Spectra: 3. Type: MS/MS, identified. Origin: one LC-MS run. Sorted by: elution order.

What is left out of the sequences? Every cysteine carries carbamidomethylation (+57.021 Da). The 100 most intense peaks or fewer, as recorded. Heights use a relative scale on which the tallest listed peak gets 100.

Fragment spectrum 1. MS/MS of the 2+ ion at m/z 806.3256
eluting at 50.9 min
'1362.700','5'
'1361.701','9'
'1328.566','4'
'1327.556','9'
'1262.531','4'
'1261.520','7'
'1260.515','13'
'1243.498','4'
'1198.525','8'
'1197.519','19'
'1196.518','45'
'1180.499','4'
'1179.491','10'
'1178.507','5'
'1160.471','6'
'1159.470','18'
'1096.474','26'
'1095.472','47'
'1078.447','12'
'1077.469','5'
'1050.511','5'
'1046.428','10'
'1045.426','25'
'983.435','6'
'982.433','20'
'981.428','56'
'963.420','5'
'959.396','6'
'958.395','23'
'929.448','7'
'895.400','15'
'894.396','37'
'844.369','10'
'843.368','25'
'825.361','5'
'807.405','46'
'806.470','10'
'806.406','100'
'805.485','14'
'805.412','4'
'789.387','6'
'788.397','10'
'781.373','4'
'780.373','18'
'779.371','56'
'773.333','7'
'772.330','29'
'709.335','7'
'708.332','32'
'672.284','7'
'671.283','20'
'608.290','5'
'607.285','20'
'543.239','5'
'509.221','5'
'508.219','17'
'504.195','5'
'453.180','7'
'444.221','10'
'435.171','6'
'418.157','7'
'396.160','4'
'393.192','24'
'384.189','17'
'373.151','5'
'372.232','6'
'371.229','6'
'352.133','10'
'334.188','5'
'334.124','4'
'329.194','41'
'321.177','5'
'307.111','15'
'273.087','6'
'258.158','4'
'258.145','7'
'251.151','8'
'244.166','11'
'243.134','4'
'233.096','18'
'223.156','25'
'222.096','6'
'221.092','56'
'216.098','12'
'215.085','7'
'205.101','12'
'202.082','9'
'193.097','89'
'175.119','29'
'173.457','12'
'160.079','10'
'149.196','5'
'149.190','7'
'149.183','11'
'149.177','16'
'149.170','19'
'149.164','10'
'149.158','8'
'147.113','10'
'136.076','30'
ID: GYMTNSDATYDAM[Oxidation]R, probability 0.99
Elemental formula: C65H98N18O26S2 | Error: +1.6 ppm | Matched intensity: 65% | Observed mass: 1610.637 Da
Peak identities: 175.119 is y1, 393.192 is y3, 508.219 is y4, 671.283 is y5, 772.330 is y6, 843.368 is y7, 958.395 is y8, 1045.426 is y9, 1159.470 is y10, 1260.515 is y11, 221.092 is b2, 352.133 is b3, 453.180 is b4, 258.158 is y2-CH4SO, 329.194 is y3-CH4SO, 444.221 is y4-CH4SO, 607.285 is y5-CH4SO, 708.332 is y6-CH4SO, 779.371 is y7-CH4SO, 825.361 is y7-H2O, 894.396 is y8-CH4SO, 981.428 is y9-CH4SO, 1095.472 is y10-CH4SO, 1196.518 is y11-CH4SO, 1243.498 is y11-NH3, 1327.556 is y12-CH4SO, 334.124 is b3-H2O, 435.171 is b4-H2O, 193.097 is a2, 396.160 is int(YMT), 418.157 is int(TNSD), 136.076 is immonium Y, 222.096 is b2 iso1, 509.221 is y4 iso1, 608.290 is y5-CH4SO iso1, 672.284 is y5 iso1, 709.335 is y6-CH4SO iso1, 773.333 is y6 iso1, 780.373 is y7-CH4SO iso1, 781.373 is y7-CH4SO iso2, 844.369 is y7 iso1, 895.400 is y8-CH4SO iso1, 959.396 is y8 iso1, 982.433 is y9-CH4SO iso1, 983.435 is y9-CH4SO iso2, 1046.428 is y9 iso1, 1096.474 is y10-CH4SO iso1, 1160.471 is y10 iso1, 1197.519 is y11-CH4SO iso1, 1198.525 is y11-CH4SO iso2, 1261.520 is y11 iso1, 1262.531 is y11 iso2, 1328.566 is y12-CH4SO iso1

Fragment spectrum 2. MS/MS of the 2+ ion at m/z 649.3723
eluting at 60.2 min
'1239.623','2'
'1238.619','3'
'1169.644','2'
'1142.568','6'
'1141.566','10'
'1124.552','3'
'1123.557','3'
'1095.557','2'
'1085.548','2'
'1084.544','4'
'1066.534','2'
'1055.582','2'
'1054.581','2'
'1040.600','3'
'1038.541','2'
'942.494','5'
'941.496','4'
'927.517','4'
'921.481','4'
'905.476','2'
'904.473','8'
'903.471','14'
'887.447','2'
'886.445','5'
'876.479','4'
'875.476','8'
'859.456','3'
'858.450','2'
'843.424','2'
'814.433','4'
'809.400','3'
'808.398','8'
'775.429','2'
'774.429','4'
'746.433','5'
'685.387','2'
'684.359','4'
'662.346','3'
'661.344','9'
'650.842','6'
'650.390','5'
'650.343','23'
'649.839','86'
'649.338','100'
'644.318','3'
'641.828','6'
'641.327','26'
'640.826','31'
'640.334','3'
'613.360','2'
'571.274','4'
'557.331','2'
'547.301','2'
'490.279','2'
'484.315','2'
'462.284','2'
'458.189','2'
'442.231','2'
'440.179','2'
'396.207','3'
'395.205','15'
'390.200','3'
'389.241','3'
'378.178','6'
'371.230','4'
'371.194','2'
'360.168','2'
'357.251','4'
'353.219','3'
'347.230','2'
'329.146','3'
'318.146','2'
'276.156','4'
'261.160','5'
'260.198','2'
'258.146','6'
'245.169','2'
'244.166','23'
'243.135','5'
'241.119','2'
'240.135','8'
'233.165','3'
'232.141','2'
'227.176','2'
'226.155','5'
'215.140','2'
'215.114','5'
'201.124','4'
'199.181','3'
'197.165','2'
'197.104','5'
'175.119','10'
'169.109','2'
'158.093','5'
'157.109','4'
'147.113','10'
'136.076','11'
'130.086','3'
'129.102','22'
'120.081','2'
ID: KEILEQAELPK, probability 0.99
Elemental formula: C58H100N14O19 | Error: +0.9 ppm | Matched intensity: 20% | Observed mass: 1296.730 Da
Peak identities: 147.113 is y1, 244.166 is y2, 357.251 is y3, 557.331 is y5, 685.387 is y6, 814.433 is y7, 927.517 is y8, 1040.600 is y9, 1169.644 is y10, 258.146 is b2, 371.230 is b3, 484.315 is b4, 613.360 is b5, 941.496 is b8, 1054.581 is b9, 129.102 is y1-H2O, 130.086 is y1-NH3, 226.155 is y2-H2O, 240.135 is b2-H2O, 241.119 is b2-NH3, 353.219 is b3-H2O, 329.146 is int(EQA), 371.194 is int(LEQ), 442.231 is int(LEQA), 458.189 is int(EQAE), 245.169 is y2 iso1, 942.494 is b8 iso1, 1055.582 is b9 iso1
Likely also present: RGYIGNLEYGR (2+, m/z 649.34): 175.119 is y1, 232.141 is y2, 395.205 is y3, 490.279 is b4, 547.301 is b5, 661.344 is b6, 774.429 is b7, 808.398 is y7, 903.471 is b8, 921.481 is y8, 1066.534 is b9, 1084.544 is y9, 1123.557 is b10, 1141.566 is y10

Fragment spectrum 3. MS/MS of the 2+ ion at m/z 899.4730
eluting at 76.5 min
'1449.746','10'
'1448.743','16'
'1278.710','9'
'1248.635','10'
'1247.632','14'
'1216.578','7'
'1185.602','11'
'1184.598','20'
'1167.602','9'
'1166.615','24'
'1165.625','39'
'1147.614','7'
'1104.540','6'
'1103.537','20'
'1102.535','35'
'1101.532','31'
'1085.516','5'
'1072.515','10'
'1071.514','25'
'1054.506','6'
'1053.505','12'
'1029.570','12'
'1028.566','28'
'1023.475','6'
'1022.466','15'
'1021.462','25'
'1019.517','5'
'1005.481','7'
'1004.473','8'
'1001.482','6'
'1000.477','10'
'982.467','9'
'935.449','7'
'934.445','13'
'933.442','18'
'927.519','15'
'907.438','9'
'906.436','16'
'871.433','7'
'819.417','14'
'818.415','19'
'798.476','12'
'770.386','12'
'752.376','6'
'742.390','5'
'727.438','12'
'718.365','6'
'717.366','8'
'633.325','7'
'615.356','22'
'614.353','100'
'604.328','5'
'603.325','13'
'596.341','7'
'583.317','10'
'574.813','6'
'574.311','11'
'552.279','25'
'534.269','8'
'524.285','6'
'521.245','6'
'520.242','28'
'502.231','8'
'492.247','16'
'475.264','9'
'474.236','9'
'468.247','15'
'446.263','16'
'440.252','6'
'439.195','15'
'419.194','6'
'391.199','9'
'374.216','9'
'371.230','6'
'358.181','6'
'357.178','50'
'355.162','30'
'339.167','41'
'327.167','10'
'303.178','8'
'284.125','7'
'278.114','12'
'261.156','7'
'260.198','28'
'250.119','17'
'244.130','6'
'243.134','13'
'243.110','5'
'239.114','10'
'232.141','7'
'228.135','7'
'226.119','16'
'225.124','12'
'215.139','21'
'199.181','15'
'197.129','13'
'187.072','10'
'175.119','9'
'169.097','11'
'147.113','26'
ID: EINYIHTEALPAGELK, probability 0.99
Elemental formula: C81H128N20O26 | Error: +0.3 ppm | Matched intensity: 61% | Observed mass: 1796.931 Da
Peak identities: 147.113 is y1, 260.198 is y2, 446.263 is y4, 614.353 is y6, 727.438 is y7, 798.476 is y8, 927.519 is y9, 1028.566 is y10, 1165.625 is y11, 583.317 is y11^2+, 1278.710 is y12, 243.134 is b2, 357.178 is b3, 520.242 is b4, 633.325 is b5, 770.386 is b6, 871.433 is b7, 1000.477 is b8, 1071.514 is b9, 1184.598 is b10, 371.230 is y3-H2O, 596.341 is y6-H2O, 1147.614 is y11-H2O, 574.311 is y11-H2O^2+, 225.124 is b2-H2O, 339.167 is b3-H2O, 502.231 is b4-H2O, 752.376 is b6-H2O, 982.467 is b8-H2O, 1053.505 is b9-H2O, 215.139 is a2, 492.247 is a4, 742.390 is a6, 169.097 is int(PA), 187.072 is int(GE), 226.119 is int(PAG), 228.135 is int(IN), 239.114 is int(HT), 250.119 is int(NY-CO), 278.114 is int(NY), 355.162 is int(PAGE), 391.199 is int(INY), 439.195 is int(HTEA), 468.247 is int(PAGEL), 358.181 is b3 iso1, 521.245 is b4 iso1, 574.813 is y11-H2O^2+ iso1, 615.356 is y6 iso1, 1001.482 is b8 iso1, 1029.570 is y10 iso1, 1054.506 is b9-H2O iso1, 1072.515 is b9 iso1, 1185.602 is b10 iso1

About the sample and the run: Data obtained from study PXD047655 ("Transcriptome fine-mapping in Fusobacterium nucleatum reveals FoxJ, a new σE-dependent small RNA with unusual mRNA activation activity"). The specimen is from Fusobacterium nucleatum subsp. nucleatum ATCC 23726. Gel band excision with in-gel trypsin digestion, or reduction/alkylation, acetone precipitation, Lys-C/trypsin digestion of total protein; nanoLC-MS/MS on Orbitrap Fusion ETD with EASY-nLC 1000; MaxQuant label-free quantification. Sample details: strain: ATCC 23726; material: cells; genome: NZ_CP028109.1. Proteins were cut into peptides with trypsin. Run on Orbitrap Fusion, fragmented with HCD.